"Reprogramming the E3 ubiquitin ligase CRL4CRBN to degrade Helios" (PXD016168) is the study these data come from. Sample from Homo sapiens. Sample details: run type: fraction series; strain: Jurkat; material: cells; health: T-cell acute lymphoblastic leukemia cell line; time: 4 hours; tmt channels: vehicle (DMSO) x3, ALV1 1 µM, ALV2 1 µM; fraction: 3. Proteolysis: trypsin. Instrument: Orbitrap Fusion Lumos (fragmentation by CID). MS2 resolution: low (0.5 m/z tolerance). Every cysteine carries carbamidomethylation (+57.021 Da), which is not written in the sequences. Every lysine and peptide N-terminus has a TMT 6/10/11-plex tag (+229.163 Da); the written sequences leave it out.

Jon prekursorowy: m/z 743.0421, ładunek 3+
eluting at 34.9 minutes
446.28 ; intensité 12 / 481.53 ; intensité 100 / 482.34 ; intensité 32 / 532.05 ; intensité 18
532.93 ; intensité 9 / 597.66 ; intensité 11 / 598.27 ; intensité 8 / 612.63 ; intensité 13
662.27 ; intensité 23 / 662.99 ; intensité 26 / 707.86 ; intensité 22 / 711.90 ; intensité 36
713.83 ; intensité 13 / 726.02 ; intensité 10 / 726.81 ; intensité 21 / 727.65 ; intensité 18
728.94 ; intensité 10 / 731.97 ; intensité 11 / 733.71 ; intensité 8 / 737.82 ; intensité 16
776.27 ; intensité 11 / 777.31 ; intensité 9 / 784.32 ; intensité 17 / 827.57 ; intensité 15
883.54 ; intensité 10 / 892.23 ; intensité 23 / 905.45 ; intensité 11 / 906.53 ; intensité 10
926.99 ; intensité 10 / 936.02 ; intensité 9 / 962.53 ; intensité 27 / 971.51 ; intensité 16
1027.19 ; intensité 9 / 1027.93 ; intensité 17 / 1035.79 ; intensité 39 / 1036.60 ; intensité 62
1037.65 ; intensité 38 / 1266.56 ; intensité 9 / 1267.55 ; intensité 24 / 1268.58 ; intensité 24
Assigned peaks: 446.28 y4+; 662.27 y6+ +SE; 776.27 y7+ +N; 905.45 y8+ +E; 1266.56 y11+ +TME; 481.53 b4++; 532.05 b5++ +T; 726.81 b8++ +MEE; 1027.19 b14++
Best match: KMQDTMEENSESALR (prob. 99%)
Modifications: only the fixed ones | Formula: C85[13C]8H157N23[15N]2O33S2 | Monoisotopic mass: 2226.1026 Da | Backbone bonds with an ion: 7 of 14 | Source protein: Tyrosine-protein phosphatase non-receptor type 2 (PTPN2, P17706) | Protein positions: 336-350 | Species: Homo sapiens | Specificity: one end was not made by the enzyme | Order taken from the database: K1-D4, M6-E7, S10-E11, S12-L14